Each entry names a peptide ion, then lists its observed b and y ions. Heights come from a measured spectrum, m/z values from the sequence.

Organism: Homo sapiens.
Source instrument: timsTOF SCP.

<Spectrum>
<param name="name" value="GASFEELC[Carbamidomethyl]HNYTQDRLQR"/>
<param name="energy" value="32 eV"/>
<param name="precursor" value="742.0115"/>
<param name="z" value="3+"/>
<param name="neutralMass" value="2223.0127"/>
<mz_values>286.685 344.198 363.166 416.262 492.209 540.283 572.363 597.305 621.251 665.834 745.849 802.392 866.913 916.496 931.434 1004.968 1048.484 1193.602</mz_values>
<intensity_values>100 64 41 59 33 34 44 49 17 96 48 48 39 18 48 25 17 29</intensity_values>
<annotation>"y4(2+)" "y5(2+)" "b4" "y3" "b5" "y8(2+)" "y4" "y9(2+)" "b6" "y10(2+)" "y11(2+)" "y12(2+)" "y13(2+)" "y7" "y14(2+)" "y15(2+)" "y16(2+)" "y9"</annotation>
</Spectrum>

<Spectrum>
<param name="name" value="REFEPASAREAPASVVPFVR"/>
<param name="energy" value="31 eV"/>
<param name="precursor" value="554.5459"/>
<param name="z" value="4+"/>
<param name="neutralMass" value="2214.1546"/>
<mz_values>274.187 309.192 421.256 433.219 518.309 522.765 562.262 617.377 622.805 659.315 706.849 750.365 799.900 849.434</mz_values>
<intensity_values>40 98 37 19 100 48 46 32 47 35 50 50 49 35</intensity_values>
<annotation>"y2" "y5(2+)" "y3" "b3" "y4" "b9(2+)" "b4" "y5" "b11(2+)" "b5" "b13(2+)" "b14(2+)" "b15(2+)" "b16(2+)"</annotation>
</Spectrum>

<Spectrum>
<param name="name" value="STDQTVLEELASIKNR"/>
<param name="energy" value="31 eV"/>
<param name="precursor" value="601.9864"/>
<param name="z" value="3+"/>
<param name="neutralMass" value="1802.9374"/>
<mz_values>289.162 304.114 344.709 401.251 417.257 432.173 465.772 530.293 530.341 533.220 586.835 617.373 632.289 636.370 686.893 688.410 745.373 750.923 801.494 808.436 858.960 874.415 930.537 1059.579</mz_values>
<intensity_values>35 82 94 80 90 66 84 88 92 55 82 100 24 79 84 55 60 84 52 53 62 70 44 26</intensity_values>
<annotation>"y2" "b3" "y6(2+)" "y7(2+)" "y3" "b4" "y8(2+)" "y9(2+)" "y4" "b5" "y10(2+)" "y5" "b6" "y11(2+)" "y12(2+)" "y6" "b7" "y13(2+)" "y7" "y14(2+)" "y15(2+)" "b8" "y8" "y9"</annotation>
</Spectrum>

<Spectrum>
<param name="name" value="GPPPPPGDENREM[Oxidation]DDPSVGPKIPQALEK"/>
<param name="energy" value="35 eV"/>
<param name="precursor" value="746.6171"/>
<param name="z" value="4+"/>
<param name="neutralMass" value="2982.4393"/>
<mz_values>252.134 349.187 460.277 512.313 543.293 590.358 682.401 685.388 798.472</mz_values>
<intensity_values>50 100 30 32 11 21 36 30 16</intensity_values>
<annotation>"b3" "b4" "y4" "y9(2+)" "b6" "y11(2+)" "y13(2+)" "y6" "y7"</annotation>
</Spectrum>

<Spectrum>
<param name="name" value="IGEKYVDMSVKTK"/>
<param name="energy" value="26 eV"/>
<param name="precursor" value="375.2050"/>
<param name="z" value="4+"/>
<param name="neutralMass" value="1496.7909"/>
<mz_values>248.160 300.155 376.255 475.324 562.356 808.423</mz_values>
<intensity_values>30 63 52 58 100 37</intensity_values>
<annotation>"y2" "b3" "y3" "y4" "y5" "y7"</annotation>
</Spectrum>

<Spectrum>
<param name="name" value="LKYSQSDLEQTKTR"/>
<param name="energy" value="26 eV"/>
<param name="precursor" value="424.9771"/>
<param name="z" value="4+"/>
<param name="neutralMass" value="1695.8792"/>
<mz_values>276.167 381.709 404.262 405.250 438.251 495.764 505.309 603.310 620.340 633.368 646.826 728.357 762.410 822.399 875.495 990.521</mz_values>
<intensity_values>100 41 25 39 46 65 41 14 32 66 49 32 39 34 51 21</intensity_values>
<annotation>"y2" "y6(2+)" "y3" "b3" "y7(2+)" "y8(2+)" "y4" "y10(2+)" "b5" "y5" "y11(2+)" "y12(2+)" "y6" "b7" "y7" "y8"</annotation>
</Spectrum>

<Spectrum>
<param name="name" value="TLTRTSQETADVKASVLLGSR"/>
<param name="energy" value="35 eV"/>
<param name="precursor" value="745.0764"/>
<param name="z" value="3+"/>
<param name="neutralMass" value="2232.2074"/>
<mz_values>262.151 319.172 432.257 465.790 472.288 509.762 515.324 545.341 573.336 602.794 644.409 658.880 716.376 731.441 788.426 802.478 901.486 917.469 930.573 1018.516 1029.641 1030.055 1144.668 1204.580 1303.649</mz_values>
<intensity_values>34 59 26 64 56 68 63 62 34 79 17 61 33 31 20 100 18 41 32 7 25 20 7 37 36</intensity_values>
<annotation>"y2" "y3" "y4" "y9(2+)" "b4" "b9(2+)" "y10(2+)" "y5" "b5" "b11(2+)" "y6" "y13(2+)" "b13(2+)" "y7" "b7" "y8" "b17(2+)" "b8" "y9" "b9" "y10" "b20(2+)" "y11" "b11" "b12"</annotation>
</Spectrum>